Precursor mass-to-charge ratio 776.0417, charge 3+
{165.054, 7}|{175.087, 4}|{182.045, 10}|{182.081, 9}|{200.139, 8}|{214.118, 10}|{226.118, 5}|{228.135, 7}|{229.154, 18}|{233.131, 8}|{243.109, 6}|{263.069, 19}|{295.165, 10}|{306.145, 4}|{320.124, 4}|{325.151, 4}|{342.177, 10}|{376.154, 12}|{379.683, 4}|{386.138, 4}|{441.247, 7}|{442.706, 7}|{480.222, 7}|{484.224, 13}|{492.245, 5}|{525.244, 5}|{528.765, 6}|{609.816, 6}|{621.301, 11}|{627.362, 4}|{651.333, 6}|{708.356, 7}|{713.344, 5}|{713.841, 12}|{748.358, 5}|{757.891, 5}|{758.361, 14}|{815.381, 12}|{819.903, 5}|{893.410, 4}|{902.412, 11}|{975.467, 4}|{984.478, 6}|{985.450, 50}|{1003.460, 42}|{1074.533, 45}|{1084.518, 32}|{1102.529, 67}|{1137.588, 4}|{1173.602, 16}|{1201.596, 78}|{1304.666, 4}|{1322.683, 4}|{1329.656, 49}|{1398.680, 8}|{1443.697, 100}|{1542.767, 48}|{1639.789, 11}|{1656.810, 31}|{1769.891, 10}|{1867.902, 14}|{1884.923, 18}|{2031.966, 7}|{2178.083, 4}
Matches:
#1 SFRTEHGSTVVQNVNIDM(ox)IY 99%
Formula: C100H156N28O34S; Monoisotopic mass: 2325.1059 Da; Mass error: -1.1 ppm; Explained intensity: 82%; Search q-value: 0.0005; Protein match: Probable citrate synthase, mitochondrial (cts-1, P34575); Peptide ends: one end was not made by the enzyme; Stretches of unproven order: S1-E5
Identified fragments:
y1: 182.081
internal VQ-CO: 200.139
internal NV: 214.118
internal VQ: 228.135
internal QN: 243.109
internal DM(ox): 263.069
y2: 295.165
internal VQN: 342.177
internal IDM(ox): 376.154
b6²⁺: 379.683
internal VVQN: 441.247
b8-H2O²⁺: 442.706
b5: 621.301
b13-H2O²⁺: 713.344
b13-NH3²⁺: 713.841
b6: 758.361
b7: 815.381
b15-H2O²⁺: 819.903
b8: 902.412
a9: 975.467
b9-H2O: 985.450
b9: 1003.460
a10: 1074.533
b10-H2O: 1084.518
b10: 1102.529
a11: 1173.602
b11: 1201.596
b12: 1329.656
b13: 1443.697
b14: 1542.767
b15-NH3: 1639.789
b15: 1656.810
b16: 1769.891
b17-NH3: 1867.902
b17: 1884.923
b18: 2031.966

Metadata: The analysed material came from Caenorhabditis elegans. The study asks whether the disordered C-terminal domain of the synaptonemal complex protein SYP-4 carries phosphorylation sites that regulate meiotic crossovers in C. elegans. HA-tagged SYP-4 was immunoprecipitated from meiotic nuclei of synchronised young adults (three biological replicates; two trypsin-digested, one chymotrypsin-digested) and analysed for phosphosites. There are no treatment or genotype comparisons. Sample details: strain: syp-4::ha(ie29); gfp::cosa-1(meIs8); genotype: HA-tagged SYP-4, GFP-tagged COSA-1; material: meiotic nuclei from germline; time: young adult (48 hours after L1); medium: peptone-enriched nematode growth medium with E. coli OP50; treatment: bait: anti-HA antibody (SYP-4::HA); extract: anti-HA immunoprecipitation, in-gel digestion. Digestion of the proteins employed chymotrypsin.